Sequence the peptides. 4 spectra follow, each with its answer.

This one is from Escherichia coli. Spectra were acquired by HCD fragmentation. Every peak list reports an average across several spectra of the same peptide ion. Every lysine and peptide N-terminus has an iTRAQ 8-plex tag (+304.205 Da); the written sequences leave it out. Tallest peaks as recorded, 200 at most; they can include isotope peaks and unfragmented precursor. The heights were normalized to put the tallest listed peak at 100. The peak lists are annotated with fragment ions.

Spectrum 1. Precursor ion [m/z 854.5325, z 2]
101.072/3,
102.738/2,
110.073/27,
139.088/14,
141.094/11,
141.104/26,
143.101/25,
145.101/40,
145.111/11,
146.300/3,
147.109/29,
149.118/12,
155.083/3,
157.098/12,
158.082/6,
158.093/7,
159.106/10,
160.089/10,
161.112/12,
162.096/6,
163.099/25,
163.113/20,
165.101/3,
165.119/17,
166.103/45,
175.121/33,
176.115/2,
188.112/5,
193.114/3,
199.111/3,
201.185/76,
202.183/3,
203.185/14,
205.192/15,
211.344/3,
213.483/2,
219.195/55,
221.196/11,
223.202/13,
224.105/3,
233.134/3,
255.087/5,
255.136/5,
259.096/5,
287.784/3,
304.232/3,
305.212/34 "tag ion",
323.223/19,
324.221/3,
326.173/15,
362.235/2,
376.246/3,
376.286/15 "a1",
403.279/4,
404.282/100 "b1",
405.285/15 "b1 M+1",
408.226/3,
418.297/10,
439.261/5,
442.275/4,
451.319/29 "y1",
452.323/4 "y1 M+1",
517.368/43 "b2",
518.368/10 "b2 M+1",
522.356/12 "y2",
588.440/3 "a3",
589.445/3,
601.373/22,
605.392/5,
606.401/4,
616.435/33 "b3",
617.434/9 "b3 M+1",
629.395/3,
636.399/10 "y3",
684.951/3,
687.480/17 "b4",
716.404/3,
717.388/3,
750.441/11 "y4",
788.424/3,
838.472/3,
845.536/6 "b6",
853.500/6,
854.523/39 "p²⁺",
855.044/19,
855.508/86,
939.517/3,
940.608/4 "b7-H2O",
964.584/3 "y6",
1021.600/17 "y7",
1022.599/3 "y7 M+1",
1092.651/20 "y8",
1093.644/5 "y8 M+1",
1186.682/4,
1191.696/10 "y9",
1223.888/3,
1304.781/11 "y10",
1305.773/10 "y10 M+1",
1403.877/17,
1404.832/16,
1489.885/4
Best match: VLVAGTLNNAK
Conf.: 0.99
Formula: C62[13C]14H134N20[15N]2O21 | Backbone bonds with an ion: 10 of 10

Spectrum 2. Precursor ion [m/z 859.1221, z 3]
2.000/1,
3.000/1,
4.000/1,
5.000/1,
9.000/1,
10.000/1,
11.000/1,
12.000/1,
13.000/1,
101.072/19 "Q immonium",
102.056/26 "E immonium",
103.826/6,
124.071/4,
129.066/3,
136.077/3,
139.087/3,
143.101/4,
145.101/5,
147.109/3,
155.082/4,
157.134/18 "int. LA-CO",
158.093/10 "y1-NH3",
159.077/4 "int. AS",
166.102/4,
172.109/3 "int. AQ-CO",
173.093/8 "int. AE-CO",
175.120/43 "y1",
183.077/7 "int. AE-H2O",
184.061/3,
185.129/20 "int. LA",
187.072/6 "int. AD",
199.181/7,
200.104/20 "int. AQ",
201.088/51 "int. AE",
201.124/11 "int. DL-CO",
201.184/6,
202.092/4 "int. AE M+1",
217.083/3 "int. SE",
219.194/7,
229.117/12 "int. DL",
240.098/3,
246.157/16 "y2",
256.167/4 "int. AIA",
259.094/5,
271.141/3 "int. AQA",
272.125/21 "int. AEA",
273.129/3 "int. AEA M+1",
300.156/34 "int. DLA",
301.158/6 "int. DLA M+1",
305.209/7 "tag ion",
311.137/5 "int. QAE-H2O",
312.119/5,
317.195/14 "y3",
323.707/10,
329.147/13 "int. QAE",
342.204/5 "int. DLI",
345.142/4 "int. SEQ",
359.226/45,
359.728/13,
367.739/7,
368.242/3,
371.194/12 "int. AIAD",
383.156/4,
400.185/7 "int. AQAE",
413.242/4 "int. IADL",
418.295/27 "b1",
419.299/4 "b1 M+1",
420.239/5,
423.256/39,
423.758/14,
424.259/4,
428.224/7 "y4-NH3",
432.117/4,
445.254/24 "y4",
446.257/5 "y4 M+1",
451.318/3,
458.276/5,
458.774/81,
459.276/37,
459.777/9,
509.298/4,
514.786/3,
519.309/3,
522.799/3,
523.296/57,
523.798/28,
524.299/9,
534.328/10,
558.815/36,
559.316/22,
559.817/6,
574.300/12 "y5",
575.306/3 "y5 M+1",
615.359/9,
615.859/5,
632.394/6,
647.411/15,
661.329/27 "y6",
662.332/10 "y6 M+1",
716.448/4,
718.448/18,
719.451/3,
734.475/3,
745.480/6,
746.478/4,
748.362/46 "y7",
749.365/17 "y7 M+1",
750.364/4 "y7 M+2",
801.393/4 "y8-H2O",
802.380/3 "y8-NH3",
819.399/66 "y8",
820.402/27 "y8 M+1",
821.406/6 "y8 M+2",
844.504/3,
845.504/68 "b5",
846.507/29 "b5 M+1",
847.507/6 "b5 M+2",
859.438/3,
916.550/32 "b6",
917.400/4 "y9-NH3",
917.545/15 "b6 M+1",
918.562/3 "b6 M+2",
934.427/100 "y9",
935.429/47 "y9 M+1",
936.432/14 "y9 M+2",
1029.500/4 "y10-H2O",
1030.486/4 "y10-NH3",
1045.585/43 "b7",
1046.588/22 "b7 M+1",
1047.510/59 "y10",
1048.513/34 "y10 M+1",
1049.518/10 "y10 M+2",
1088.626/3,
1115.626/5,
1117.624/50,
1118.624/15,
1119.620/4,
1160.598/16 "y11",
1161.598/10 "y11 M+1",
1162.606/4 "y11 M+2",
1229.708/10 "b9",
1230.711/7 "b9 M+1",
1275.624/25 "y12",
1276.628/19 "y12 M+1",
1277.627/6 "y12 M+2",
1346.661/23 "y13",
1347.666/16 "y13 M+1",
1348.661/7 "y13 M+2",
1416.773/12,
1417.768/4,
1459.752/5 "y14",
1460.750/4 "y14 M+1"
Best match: LDLAQAEAIADLIDASSEQAAR
Conf.: 0.99
Formula: C102[13C]7H183N30[15N]O40 | Backbone bonds with an ion: 18 of 21

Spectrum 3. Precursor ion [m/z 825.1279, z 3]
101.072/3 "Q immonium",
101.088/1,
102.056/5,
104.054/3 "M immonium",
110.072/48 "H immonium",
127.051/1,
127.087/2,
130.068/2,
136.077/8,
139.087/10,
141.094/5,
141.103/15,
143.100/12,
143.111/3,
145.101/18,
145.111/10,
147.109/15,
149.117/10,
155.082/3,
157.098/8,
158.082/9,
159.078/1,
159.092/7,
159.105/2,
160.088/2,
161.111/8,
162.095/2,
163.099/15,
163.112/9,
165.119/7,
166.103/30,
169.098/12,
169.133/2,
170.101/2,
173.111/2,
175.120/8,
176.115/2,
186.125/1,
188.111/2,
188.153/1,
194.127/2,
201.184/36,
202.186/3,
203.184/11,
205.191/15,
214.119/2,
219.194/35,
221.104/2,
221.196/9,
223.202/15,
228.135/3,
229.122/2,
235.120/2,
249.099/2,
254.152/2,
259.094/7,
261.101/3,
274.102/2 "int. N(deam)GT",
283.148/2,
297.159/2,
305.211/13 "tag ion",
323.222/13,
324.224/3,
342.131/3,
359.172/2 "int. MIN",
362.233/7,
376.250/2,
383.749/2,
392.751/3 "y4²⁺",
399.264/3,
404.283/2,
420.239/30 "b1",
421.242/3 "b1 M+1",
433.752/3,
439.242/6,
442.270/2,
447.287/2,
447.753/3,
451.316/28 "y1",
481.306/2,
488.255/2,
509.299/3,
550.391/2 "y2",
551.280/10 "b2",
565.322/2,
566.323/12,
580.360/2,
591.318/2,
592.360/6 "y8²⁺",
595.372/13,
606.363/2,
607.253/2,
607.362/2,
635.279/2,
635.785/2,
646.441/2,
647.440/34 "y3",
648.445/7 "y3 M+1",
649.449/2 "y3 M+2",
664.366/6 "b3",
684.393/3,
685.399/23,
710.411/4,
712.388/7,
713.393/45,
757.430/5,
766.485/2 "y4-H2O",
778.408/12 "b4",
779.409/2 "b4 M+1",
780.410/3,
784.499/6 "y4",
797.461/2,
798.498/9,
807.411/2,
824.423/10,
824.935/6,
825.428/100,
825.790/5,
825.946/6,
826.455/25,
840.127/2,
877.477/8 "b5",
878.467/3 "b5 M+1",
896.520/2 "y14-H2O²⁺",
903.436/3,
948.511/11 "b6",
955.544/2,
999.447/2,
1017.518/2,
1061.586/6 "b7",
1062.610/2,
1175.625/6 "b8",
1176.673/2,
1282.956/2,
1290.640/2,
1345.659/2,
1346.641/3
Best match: N(deam)MINVALNN(deam)GTLQHPVK
Conf.: 0.95
Next best: N(deam)MINVALN(deam)NGTLQHPVK 0.05
Positional isomers that this scan does not fully resolve.
Formula: C94[13C]14H181N29[15N]2O32S | Backbone bonds with an ion: 13 of 16

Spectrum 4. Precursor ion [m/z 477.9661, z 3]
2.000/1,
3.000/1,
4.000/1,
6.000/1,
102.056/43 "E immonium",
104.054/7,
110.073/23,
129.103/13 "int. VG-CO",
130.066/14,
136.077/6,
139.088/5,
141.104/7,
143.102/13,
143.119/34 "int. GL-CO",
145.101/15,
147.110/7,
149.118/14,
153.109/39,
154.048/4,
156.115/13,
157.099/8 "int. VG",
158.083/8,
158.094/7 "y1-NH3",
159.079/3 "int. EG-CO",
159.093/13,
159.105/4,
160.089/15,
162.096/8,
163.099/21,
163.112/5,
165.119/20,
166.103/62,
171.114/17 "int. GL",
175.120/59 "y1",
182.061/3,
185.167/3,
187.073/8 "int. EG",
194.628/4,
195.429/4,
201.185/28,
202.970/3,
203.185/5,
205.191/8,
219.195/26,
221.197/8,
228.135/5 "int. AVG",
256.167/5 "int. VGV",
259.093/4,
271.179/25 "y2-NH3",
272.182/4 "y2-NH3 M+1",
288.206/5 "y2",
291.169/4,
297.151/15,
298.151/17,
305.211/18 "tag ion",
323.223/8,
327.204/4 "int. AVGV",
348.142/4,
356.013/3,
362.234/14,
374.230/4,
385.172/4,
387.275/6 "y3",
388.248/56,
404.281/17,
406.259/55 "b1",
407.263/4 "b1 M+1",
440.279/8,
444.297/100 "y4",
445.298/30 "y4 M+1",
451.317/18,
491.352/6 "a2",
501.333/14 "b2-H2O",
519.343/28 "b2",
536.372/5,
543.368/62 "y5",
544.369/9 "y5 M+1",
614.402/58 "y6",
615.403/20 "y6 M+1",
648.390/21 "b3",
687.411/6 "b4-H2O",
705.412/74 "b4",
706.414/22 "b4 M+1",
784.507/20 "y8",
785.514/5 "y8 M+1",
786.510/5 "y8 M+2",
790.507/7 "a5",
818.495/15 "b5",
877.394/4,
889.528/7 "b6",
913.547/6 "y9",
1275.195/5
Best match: TIEGLAVGVIR
Conf.: 0.99
Formula: C57[13C]7H114N17[15N]O18 | Backbone bonds with an ion: 10 of 10